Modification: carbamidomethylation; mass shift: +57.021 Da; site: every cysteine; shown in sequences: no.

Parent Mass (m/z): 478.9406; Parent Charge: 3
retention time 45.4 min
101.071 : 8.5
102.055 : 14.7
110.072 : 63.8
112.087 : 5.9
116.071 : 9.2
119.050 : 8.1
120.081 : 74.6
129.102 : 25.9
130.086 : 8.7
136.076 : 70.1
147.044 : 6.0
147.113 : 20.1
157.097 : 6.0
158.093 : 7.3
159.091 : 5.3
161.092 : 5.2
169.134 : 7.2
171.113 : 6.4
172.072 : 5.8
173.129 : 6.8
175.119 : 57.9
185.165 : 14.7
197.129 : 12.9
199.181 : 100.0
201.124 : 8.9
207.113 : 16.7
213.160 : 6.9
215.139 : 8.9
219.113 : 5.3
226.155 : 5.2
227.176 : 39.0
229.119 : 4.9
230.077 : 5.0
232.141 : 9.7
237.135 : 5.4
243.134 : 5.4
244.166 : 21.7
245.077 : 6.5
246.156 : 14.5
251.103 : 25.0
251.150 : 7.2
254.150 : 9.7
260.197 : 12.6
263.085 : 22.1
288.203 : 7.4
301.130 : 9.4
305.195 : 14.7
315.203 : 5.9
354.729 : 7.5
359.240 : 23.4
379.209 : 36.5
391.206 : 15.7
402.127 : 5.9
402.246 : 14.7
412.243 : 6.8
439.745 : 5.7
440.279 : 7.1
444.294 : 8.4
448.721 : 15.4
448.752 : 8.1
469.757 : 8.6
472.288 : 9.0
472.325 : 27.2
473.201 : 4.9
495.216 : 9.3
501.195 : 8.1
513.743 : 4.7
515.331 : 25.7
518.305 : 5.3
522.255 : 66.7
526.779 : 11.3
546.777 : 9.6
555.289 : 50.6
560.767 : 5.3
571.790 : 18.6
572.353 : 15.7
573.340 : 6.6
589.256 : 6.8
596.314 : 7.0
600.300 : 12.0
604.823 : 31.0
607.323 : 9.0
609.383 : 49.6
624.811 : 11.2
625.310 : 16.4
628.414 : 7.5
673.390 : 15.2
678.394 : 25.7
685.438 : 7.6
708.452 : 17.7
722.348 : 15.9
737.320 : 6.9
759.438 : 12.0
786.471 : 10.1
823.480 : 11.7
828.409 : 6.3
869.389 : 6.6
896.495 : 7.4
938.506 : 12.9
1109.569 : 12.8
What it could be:
- LLVGNDDVHIIAR [near certain, 99%]
PTMs: none; Monoisotopic mass: 1433.7991 Da; Precursor error: +0.6 ppm; Bonds covered: 11 of 12; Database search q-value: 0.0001; Protein match: E3 ubiquitin-protein ligase HUWE1 (Huwe1, Q7TMY8); Species: Mus musculus; Measured neutral mass: 1433.800 Da; Order not shown by the fragments: none
Interpreted peaks: Imm-H = 110.07, Imm-R-NH3 = 112.09, y1-NH3 = 158.09, y1 = 175.12, a2 = 199.18, b2 = 227.18, y2 = 246.16, y5²⁺ = 305.20, y6²⁺ = 354.73, y3 = 359.24, internal-GNDD = 402.13, y7²⁺ = 412.24, y8²⁺ = 469.76, y4 = 472.33, y9²⁺ = 526.78, y10-NH3²⁺ = 546.78, y10²⁺ = 555.29, y11-NH3²⁺ = 596.31, y11²⁺ = 604.82, y5 = 609.38, y6 = 708.45, y7 = 823.48, y8 = 938.51, y10 = 1109.57

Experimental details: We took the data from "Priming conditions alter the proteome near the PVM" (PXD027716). Derived from Mus musculus. The sample: strain: T. gondii ME49 expressing GFP and luciferase; material: bone marrow-derived dendritic cells; treatment: Toxoplasma gondii infection; time: 2 h post-infection. Proteins were proteolysed with trypsin. For these measurements the instrument was Q Exactive HF and fragmentation was done by HCD.